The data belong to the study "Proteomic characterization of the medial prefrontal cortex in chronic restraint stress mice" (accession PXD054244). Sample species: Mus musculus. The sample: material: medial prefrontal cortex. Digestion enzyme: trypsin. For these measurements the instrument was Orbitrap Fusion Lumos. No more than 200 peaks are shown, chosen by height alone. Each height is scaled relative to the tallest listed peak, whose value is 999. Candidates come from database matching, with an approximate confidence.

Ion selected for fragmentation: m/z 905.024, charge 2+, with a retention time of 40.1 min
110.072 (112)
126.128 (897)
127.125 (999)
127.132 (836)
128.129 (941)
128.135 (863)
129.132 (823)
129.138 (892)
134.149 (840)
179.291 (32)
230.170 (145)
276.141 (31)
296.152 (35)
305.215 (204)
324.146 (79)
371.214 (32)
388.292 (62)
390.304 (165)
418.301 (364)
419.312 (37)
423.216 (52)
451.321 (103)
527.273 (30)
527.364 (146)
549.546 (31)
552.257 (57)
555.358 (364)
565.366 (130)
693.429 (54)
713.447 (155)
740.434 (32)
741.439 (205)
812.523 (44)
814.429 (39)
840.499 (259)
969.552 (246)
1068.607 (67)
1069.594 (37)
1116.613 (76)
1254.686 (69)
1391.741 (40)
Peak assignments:
Imm-H	110.072
tag reporter	126.128
tag reporter	127.125
tag reporter	127.132
tag reporter	128.129
tag reporter	128.135
tag reporter	129.132
tag reporter	129.138
tag reporter	134.149
internal-HW-CO	296.152
intact tag	305.215
internal-HW	324.146
a1	390.304
b1	418.301
internal-HWV	423.216
y1	451.321
a2	527.364
internal-HWVE	552.257
b2	555.358
y2	565.366
y3	693.429
a3	713.447
b3	741.439
b4	840.499
b5	969.552
y6	1068.607
b6	1116.613
y7	1254.686
y8	1391.741
Best match: [+304.2071]-LHWVEFQNK[+304.2071]
ID confidence: high
Bonds covered: 8 of 8
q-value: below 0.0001
Precursor neutral mass: 1808.033 Da